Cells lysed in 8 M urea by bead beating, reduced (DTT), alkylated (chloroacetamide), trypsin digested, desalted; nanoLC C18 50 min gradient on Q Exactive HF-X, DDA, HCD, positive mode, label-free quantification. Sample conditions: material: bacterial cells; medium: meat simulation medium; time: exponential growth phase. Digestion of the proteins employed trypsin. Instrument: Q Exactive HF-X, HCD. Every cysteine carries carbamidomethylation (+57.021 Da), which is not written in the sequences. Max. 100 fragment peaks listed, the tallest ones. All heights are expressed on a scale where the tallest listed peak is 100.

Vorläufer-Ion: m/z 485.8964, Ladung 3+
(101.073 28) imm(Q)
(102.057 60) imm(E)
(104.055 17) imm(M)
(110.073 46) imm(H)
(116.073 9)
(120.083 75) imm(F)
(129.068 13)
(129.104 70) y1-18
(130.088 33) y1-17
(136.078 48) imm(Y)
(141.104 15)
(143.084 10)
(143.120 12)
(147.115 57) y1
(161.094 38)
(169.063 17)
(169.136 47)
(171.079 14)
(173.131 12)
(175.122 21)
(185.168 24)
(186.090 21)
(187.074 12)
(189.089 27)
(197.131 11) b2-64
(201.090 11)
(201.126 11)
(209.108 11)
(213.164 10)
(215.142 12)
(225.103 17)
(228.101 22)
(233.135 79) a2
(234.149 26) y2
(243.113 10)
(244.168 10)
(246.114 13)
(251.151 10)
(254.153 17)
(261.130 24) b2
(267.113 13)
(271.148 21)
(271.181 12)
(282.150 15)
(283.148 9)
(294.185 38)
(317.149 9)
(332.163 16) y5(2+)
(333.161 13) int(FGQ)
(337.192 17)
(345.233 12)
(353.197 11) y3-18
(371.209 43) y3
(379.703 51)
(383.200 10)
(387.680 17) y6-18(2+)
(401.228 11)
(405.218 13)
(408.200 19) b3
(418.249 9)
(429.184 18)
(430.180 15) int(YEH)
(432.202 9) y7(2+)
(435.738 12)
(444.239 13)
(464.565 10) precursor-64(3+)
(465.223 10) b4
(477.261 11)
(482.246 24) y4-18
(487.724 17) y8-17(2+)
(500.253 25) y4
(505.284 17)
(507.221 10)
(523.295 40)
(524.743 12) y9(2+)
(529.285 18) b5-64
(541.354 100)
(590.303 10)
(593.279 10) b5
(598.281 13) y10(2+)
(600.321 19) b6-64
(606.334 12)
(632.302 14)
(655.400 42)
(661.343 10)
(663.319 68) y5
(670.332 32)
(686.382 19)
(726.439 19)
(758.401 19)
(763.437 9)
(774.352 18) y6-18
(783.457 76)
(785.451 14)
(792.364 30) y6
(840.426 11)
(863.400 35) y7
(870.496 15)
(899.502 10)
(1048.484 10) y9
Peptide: M[Oxidation]LFGQAEYEHSK
Chance of being right: 0.99
Modifications: oxidation on M1 | Mass error: +11.9 ppm | Protein: Glycine--tRNA ligase alpha subunit (glyQ, A0A1D2K7X4) | Precursor neutral mass: 1454.667 Da